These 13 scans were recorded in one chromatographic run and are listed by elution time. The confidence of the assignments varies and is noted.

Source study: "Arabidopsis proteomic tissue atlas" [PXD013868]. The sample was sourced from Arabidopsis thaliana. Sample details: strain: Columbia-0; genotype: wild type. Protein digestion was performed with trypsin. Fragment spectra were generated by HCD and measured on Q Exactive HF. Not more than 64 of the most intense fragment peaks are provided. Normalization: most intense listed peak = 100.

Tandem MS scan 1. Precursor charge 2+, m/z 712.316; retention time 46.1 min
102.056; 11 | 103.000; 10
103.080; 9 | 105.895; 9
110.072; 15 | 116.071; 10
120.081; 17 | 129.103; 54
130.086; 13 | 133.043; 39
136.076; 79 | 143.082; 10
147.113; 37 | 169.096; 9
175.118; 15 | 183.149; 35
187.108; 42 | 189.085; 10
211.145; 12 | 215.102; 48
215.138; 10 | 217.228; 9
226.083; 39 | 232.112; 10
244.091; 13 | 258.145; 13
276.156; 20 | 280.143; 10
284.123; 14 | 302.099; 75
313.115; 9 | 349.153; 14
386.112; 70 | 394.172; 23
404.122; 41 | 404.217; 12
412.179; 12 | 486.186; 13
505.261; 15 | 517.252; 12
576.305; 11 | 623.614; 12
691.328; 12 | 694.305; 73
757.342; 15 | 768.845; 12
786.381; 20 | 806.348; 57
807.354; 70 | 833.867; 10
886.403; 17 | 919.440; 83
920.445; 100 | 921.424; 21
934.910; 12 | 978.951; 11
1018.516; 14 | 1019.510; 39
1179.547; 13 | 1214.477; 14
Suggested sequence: ENC[+57.0215]VIDDATGAEK at M+2, probability 99%
PTMs: carbamidomethylation on C3; Calculated mass: 1420.6140 Da; Explained intensity: 53%; Measured neutral mass: 1422.617 Da (M+2 peak); Residues the ladder does not order: E1-N2, G10-A11
Peak assignments: 920.445 is y9+i | 919.440 is y9 | 302.099 is int. DDA | 386.112 is b3-H2O | 807.354 is y8+i | 806.348 is y8 | 129.103 is y1-H2O | 404.122 is b3 | 226.083 is b2-H2O | 133.043 is immonium C(cam) | 147.113 is y1 | 276.156 is y2 | 505.261 is y5 | 1018.516 is y10 | 130.086 is y1-NH3 | 244.091 is b2 | 258.145 is y2-H2O | 404.217 is y4 | 691.328 is y7 | 102.056 is a1 | 576.305 is y6 | 280.143 is y6-NH3²⁺

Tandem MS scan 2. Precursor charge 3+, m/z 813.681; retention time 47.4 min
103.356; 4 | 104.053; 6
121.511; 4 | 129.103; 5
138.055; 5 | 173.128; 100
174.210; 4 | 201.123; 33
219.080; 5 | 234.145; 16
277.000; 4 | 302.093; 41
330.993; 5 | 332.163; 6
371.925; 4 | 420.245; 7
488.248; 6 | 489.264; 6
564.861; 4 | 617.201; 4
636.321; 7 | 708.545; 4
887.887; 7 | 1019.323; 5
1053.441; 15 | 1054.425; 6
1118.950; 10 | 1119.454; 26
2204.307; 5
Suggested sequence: SIMSDESMTDKSDDSATSESVSK at M+2, probability 90%
PTMs: none; Calculated mass: 2436.0156 Da; Explained intensity: 69%; Measured neutral mass: 2438.021 Da (M+2 peak); Residues the ladder does not order: S1-I2, S4-E6, S7-T17, S18-E19, S20-V21, S22-K23
Peak assignments: 173.128 is a2 | 201.123 is b2 | 1119.454 is y21²⁺+i | 234.145 is y2 | 1053.441 is y20²⁺ | 1118.950 is y21²⁺ | 420.245 is y4 | 887.887 is y17²⁺ | 636.321 is y6 | 104.053 is immonium M | 332.163 is b3 | 219.080 is int. MS | 129.103 is y1-H2O

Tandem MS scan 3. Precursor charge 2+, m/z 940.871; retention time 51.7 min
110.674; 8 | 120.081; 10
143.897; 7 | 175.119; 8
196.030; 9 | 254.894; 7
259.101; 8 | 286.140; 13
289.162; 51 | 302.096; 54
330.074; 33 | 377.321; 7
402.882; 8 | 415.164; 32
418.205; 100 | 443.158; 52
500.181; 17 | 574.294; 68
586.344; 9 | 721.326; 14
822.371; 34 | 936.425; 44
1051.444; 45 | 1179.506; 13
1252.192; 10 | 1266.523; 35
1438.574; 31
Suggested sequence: C[+39.9949]DALGDSQDNTM[+15.9949]GVENR, probability 70%
Measured neutral mass: 1879.727 Da
Peak assignments: 418.205 is y3 | 574.294 is y5 | 443.158 is b4 | 289.162 is y2 | 1051.444 is y9 | 936.425 is y8 | 1266.523 is y11 | 822.371 is y7 | 330.074 is b3 | 415.164 is a4 | 1438.574 is y13 | 500.181 is b5 | 721.326 is y6 | 1179.506 is y10 | 286.140 is int. LGD | 175.119 is y1

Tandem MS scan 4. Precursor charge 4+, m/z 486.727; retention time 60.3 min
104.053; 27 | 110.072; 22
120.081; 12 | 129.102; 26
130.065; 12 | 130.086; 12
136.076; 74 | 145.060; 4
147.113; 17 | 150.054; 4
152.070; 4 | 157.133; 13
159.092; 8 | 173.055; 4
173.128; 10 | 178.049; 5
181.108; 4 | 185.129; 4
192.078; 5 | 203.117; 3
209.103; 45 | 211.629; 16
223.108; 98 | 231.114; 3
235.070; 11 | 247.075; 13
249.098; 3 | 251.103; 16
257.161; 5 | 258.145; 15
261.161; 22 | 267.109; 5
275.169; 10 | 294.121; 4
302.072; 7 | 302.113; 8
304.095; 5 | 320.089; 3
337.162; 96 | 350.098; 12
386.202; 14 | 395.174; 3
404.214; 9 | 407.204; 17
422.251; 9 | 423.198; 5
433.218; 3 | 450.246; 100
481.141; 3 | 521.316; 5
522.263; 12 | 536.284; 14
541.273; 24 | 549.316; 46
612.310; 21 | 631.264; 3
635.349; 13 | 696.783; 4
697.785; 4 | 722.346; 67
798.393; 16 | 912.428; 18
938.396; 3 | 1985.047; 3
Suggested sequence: AHQLVM[+15.9949]DGYNWAHEQK at M+1, probability 99%
PTMs: oxidation on M6; Calculated mass: 1941.8792 Da; Explained intensity: 60%; Measured neutral mass: 1942.879 Da (M+1 peak); Residues the ladder does not order: A1-H2, M6-Y9
Peak assignments: 450.246 is b4 | 337.162 is b3 | 136.076 is immonium Y | 549.316 is b5 | 209.103 is b2 | 104.053 is immonium M | 129.102 is y1-H2O | 541.273 is y4 | 110.072 is immonium H | 612.310 is y5 | 912.428 is y7 | 147.113 is y1 | 798.393 is y6 | 258.145 is y2-NH3 | 386.202 is y3-H2O | 130.086 is y1-NH3 | 275.169 is y2 | 422.251 is a4 | 404.214 is y3 | 159.092 is immonium W | 267.109 is int. HE | 521.316 is a5 | 257.161 is y2-H2O | 173.055 is int. DG | 145.060 is int. DG-CO | 181.108 is a2 | 249.098 is int. HE-H2O | 320.089 is int. M[+15.9949]DG | 433.218 is b4-NH3

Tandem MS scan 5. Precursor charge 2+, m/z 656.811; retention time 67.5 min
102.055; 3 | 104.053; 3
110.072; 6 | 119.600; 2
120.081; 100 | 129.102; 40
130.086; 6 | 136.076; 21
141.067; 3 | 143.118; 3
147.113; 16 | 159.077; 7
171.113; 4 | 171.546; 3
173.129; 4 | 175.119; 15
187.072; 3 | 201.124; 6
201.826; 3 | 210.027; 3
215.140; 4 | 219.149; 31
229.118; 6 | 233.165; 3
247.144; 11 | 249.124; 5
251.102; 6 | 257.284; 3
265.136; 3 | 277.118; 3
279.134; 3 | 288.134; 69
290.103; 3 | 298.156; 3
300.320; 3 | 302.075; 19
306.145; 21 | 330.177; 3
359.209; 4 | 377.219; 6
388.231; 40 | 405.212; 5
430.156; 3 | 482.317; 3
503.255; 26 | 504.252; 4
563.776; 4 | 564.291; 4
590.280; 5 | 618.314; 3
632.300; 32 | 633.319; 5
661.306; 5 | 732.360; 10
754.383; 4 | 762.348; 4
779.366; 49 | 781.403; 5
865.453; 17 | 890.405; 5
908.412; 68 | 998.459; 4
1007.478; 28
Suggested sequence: GTFVEFEN[+0.9840]NVR, probability 98%
PTMs: deamidation on N8; Calculated mass: 1311.6095 Da; Explained intensity: 68%; Measured neutral mass: 1311.607 Da; Residues the ladder does not order: G1-T2, N9-V10
Peak assignments: 120.081 is immonium F | 288.134 is b3-H2O | 908.412 is y7 | 779.366 is y6 | 388.231 is y3 | 632.300 is y5 | 219.149 is int. FV-CO | 1007.478 is y8 | 503.255 is y4 | 306.145 is b3 | 175.119 is y1 | 247.144 is int. FV | 159.077 is b2 | 201.124 is int. VE-CO | 229.118 is int. VE | 377.219 is a4 | 890.405 is y7-H2O | 405.212 is b4 | 249.124 is int. TF | 762.348 is y6-NH3 | 277.118 is int. EF | 102.055 is immonium E | 141.067 is b2-H2O

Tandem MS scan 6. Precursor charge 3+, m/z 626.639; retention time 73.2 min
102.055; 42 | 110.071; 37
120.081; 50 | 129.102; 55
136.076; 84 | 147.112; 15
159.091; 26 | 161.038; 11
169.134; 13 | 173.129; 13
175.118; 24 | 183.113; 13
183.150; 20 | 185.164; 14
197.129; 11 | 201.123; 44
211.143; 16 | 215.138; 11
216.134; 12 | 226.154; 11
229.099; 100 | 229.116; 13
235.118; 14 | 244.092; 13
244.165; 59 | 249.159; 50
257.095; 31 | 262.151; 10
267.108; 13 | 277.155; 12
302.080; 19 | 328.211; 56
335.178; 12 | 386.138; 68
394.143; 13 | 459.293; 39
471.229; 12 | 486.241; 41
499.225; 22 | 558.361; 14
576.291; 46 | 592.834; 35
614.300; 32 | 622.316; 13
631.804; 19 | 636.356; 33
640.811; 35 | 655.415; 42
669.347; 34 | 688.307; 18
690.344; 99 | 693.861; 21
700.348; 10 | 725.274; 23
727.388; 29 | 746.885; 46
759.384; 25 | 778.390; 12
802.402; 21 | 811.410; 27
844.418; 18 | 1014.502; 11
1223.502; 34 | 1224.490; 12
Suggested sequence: C[+39.9949]IEIVEHEDDPVSKPK, probability 75%
Measured neutral mass: 1876.895 Da
Peak assignments: 229.099 is a2 | 690.344 is y12²⁺ | 386.138 is b3 | 244.165 is y2 | 328.211 is y6²⁺ | 129.102 is y1-H2O | 576.291 is y10²⁺ | 746.885 is y13²⁺ | 201.123 is int. VE-CO | 102.055 is immonium E | 655.415 is y6 | 459.293 is y4 | 110.071 is immonium H | 640.811 is y11²⁺ | 1223.502 is b10 | 257.095 is b2 | 811.410 is y14²⁺ | 499.225 is b4 | 802.402 is y14-H2O²⁺ | 631.804 is y11-H2O²⁺ | 147.112 is y1 | 558.361 is y5 | 169.134 is int. PV-CO | 229.116 is int. VE | 267.108 is int. EH | 471.229 is a4 | 216.134 is int. SK | 226.154 is y2-H2O | 197.129 is int. PV | 1014.502 is y9

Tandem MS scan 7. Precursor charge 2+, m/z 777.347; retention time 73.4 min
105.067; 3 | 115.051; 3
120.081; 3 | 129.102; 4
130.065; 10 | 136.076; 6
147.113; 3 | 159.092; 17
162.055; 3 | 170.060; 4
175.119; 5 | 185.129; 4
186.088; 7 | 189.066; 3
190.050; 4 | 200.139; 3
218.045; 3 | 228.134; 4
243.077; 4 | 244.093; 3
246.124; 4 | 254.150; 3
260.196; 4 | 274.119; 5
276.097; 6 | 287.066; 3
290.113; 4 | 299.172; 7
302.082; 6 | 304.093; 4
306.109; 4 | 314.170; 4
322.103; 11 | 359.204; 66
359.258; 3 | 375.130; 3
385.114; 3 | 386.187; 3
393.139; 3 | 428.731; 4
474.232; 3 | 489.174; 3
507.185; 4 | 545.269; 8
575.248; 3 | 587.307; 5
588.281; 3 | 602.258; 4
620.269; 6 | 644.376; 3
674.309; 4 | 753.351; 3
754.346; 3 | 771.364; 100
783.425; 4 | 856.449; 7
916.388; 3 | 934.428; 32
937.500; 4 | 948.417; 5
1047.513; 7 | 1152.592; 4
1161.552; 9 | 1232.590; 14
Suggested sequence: SW[+31.9898]SNLYPEADPSR, probability 85%
PTMs: dioxidation on W2; Calculated mass: 1552.6794 Da; Explained intensity: 62%; Measured neutral mass: 1552.679 Da; Residues the ladder does not order: S1-W2, P11-S12
Peak assignments: 771.364 is y7 | 359.204 is y3 | 934.428 is y8 | 159.092 is immonium W | 1161.552 is y10 | 545.269 is y5 | 1047.513 is y9 | 620.269 is b5 | 136.076 is immonium Y | 175.119 is y1 | 306.109 is b2 | 507.185 is b4 | 602.258 is b5-H2O | 228.134 is int. NL | 674.309 is y6 | 474.232 is y4 | 489.174 is b4-H2O | 200.139 is int. NL-CO | 375.130 is b3-H2O | 386.187 is y7²⁺ | 393.139 is b3 | 753.351 is y7-H2O

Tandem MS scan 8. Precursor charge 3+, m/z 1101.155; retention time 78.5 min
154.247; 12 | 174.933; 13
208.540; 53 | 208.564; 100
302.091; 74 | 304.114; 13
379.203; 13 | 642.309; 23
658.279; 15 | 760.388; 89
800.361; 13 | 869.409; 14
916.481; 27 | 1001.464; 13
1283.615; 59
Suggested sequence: HSSTSSAAANGAGASETADDDLPSVMTC[+57.0215]ANYLK at M+2, probability 55% or HSSTSSAAAN[+0.9840]GAGASETADDDLPSVMTC[+57.0215]ANYLK at M+1, probability 5%
The 1 Da shift has two readings: isotope or deamidation.
Measured neutral mass: 3300.443 Da (M+2 peak)
Peak assignments (best match): 1283.615 is y11 | 642.309 is y11²⁺ | 658.279 is b7 | 869.409 is y7 | 800.361 is b9

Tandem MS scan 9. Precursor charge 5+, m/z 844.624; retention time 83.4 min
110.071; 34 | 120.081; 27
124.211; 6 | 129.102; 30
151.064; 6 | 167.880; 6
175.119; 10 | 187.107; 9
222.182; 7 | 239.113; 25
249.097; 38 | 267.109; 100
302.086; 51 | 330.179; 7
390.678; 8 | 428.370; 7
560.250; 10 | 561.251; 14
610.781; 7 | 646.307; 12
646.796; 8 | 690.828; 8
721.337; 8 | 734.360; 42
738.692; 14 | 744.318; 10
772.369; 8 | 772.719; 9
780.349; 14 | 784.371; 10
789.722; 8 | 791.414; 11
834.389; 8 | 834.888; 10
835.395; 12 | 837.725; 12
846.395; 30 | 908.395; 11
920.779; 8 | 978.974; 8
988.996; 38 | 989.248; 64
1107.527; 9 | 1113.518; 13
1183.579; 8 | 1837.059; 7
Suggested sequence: HEPPVMIDDVVILHQEPDVVTVC[+57.0215]KPASVPVHPC[+57.0215]GQYR at M+1, probability 55%
Measured neutral mass: 4218.084 Da (M+1 peak)
Peak assignments: 267.109 is b2 | 734.360 is y13²⁺ | 249.097 is b2-H2O | 110.071 is immonium H | 239.113 is a2 | 780.349 is y6 | 1113.518 is y9 | 175.119 is y1 | 1183.579 is y21²⁺ | 920.779 is y24³⁺ | 390.678 is y6²⁺

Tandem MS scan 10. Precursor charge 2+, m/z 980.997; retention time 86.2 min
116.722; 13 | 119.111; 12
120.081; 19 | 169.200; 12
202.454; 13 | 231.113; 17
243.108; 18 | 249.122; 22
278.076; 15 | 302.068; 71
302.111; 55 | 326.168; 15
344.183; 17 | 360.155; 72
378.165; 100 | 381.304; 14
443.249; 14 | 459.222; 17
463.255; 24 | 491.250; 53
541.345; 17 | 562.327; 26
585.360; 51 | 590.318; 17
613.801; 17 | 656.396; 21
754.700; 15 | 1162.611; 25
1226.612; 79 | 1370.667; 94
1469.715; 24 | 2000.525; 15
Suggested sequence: FTEIVGSPYYM[+15.9949]APEVLK at M+1, probability 90%
PTMs: oxidation on M11; Calculated mass: 1958.9700 Da; Explained intensity: 69%; Measured neutral mass: 1959.979 Da (M+1 peak); Residues the ladder does not order: F1-T2, G6-S7, P8-M11, P13-K17
Peak assignments: 378.165 is b3 | 1370.667 is y12 | 1226.612 is y10 | 360.155 is b3-H2O | 491.250 is b4 | 585.360 is y5 | 562.327 is a5 | 1162.611 is y10-CH4SO | 463.255 is a4 | 249.122 is b2 | 656.396 is y6 | 120.081 is immonium F | 590.318 is b5 | 231.113 is b2-H2O | 344.183 is int. TEI | 613.801 is y10²⁺ | 326.168 is int. PEV | 443.249 is int. TEIV

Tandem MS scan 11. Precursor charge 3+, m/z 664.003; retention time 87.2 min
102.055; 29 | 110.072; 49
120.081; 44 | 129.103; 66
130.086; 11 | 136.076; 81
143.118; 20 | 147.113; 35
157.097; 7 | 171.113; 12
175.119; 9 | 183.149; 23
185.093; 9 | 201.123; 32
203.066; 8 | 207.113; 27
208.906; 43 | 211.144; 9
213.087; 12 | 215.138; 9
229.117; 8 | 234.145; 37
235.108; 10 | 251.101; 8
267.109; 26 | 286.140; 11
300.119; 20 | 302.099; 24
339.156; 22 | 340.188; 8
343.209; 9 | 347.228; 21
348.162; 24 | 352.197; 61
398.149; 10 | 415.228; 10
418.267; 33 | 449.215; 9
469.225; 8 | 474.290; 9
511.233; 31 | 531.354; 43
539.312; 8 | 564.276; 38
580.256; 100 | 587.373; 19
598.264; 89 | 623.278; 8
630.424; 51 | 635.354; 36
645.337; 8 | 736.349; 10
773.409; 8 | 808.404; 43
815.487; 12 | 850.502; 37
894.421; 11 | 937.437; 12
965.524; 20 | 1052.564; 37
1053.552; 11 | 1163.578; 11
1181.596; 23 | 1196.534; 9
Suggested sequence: HEMISPIESDGYVLALSK at M+1, probability 99%
PTMs: none; Calculated mass: 1987.9925 Da; Explained intensity: 66%; Measured neutral mass: 1988.987 Da (M+1 peak); Residues the ladder does not order: H1-E2
Peak assignments: 580.256 is b5-H2O | 598.264 is b5 | 136.076 is immonium Y | 129.103 is y1-H2O | 630.424 is y6 | 110.072 is immonium H | 531.354 is y5 | 808.404 is b7 | 850.502 is y8 | 234.145 is y2 | 1052.564 is y10 | 147.113 is y1 | 418.267 is y4 | 201.123 is y4-NH3²⁺ | 511.233 is b4 | 102.055 is immonium E | 267.109 is b2 | 348.162 is b6²⁺ | 183.149 is int. PI-CO | 1181.596 is y11 | 339.156 is b6-H2O²⁺ | 347.228 is y3 | 965.524 is y9 | 937.437 is b8 | 130.086 is y1-NH3 | 398.149 is b3 | 185.093 is int. SP | 211.144 is int. PI | 1196.534 is b11 | 340.188 is int. PIE | 469.225 is b8²⁺ | 203.066 is int. SD | 157.097 is int. SP-CO

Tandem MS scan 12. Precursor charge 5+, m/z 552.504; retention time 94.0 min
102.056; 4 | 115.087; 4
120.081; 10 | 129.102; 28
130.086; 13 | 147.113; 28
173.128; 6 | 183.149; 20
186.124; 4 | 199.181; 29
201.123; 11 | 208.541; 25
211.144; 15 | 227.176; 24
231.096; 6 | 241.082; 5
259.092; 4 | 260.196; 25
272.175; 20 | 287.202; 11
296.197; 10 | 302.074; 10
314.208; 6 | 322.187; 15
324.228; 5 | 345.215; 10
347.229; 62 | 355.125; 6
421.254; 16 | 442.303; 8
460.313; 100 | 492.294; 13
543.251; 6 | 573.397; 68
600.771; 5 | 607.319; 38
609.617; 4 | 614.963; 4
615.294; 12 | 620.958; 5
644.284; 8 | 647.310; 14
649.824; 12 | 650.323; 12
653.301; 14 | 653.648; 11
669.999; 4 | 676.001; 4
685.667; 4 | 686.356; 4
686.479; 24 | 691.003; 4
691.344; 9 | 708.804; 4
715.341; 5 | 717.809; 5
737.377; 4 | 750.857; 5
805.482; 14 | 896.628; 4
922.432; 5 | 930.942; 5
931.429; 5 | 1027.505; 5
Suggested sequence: EENIHLHTEDSEQGKLPLLILSLK at M+2, probability 90%
PTMs: none; Calculated mass: 2755.4756 Da; Explained intensity: 66%; Measured neutral mass: 2757.484 Da (M+2 peak); Residues the ladder does not order: N3-E12, Q13-L16, P17-L18
Peak assignments: 460.313 is y4 | 573.397 is y5 | 347.229 is y3 | 199.181 is int. LL-CO | 147.113 is y1 | 129.102 is y1-H2O | 260.196 is y2 | 686.479 is y6 | 227.176 is int. LL | 183.149 is int. LP-CO | 211.144 is int. LP | 130.086 is y1-NH3 | 287.202 is y5²⁺ | 201.123 is int. LS | 296.197 is int. ILS-H2O | 691.344 is b18³⁺+i | 644.284 is b11-H2O²⁺ | 442.303 is y4-H2O | 314.208 is int. ILS | 231.096 is a2 | 543.251 is b9-H2O²⁺ | 173.128 is int. LS-CO | 355.125 is b3-H2O | 324.228 is int. LPL | 600.771 is b10-H2O²⁺ | 241.082 is b2-H2O | 922.432 is b16-NH3²⁺ | 717.809 is b12²⁺ | 1027.505 is b18-NH3²⁺ | 620.958 is b16³⁺ | 930.942 is b16²⁺ | 259.092 is b2 | 708.804 is b12-H2O²⁺ | 102.056 is a1 | 186.124 is int. GK | 691.003 is b18³⁺

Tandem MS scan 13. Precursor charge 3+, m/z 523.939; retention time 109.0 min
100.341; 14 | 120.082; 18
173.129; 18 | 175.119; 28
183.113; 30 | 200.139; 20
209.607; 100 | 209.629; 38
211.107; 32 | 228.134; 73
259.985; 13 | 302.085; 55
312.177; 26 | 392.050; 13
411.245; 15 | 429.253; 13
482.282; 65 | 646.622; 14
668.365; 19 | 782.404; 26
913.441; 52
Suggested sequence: LNLDSLMNWAVHR at M+1, probability 99%
PTMs: none; Calculated mass: 1567.7929 Da; Explained intensity: 52%; Measured neutral mass: 1568.795 Da (M+1 peak); Residues the ladder does not order: L1-N2, L3-L6
Peak assignments: 228.134 is b2 | 482.282 is y4 | 913.441 is y7 | 211.107 is b2-NH3 | 175.119 is y1 | 782.404 is y6 | 312.177 is y2 | 200.139 is a2 | 668.365 is y5 | 411.245 is y3